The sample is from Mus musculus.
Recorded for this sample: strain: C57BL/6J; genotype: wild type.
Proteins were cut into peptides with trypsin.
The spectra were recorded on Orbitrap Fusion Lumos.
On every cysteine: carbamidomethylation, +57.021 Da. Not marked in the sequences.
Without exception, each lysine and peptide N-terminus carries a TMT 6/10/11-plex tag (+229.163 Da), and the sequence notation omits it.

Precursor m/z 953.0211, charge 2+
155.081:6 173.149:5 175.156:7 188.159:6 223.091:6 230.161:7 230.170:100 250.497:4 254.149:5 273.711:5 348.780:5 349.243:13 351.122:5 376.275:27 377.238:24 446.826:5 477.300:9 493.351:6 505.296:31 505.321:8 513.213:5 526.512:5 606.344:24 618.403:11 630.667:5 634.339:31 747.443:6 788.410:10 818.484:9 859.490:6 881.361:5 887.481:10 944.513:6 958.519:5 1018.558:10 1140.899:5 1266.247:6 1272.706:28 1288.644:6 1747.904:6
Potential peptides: {"FQEPGVAEAELEK": "99%"}
Molecular formula: C80[13C]8H139N17[15N]2O27; Theoretical neutral mass: 1904.0297 Da; Precursor mass error: -1.1 ppm; Matched intensity: 73%; Cleavages seen: 11 of 12; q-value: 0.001; Organism: Mus musculus; Termini: one end was not made by the enzyme; Residues whose order the peaks leave open: P4-G5
What each peak is:
155.081 6 int. PG
173.149 5 ?
175.156 7 ?
188.159 6 ?
223.091 6 ?
230.161 7 ?
230.170 100 tag ion
250.497 4 ?
254.149 5 int. PGV
273.711 5 ?
348.780 5 ?
349.243 13 a1
351.122 5 ?
376.275 27 y1
377.238 24 b1
446.826 5 ?
477.300 9 a2
493.351 6 ?
505.296 31 b2
505.321 8 y2
513.213 5 ?
526.512 5 ?
606.344 24 a3
618.403 11 y3
630.667 5 ?
634.339 31 b3
747.443 6 y4
788.410 10 b5
818.484 9 y5
859.490 6 a6
881.361 5 ?
887.481 10 b6
944.513 6 p-NH3^2+
958.519 5 b7
1018.558 10 y7
1140.899 5 ?
1266.247 6 ?
1272.706 28 ?
1288.644 6 ?
1747.904 6 ?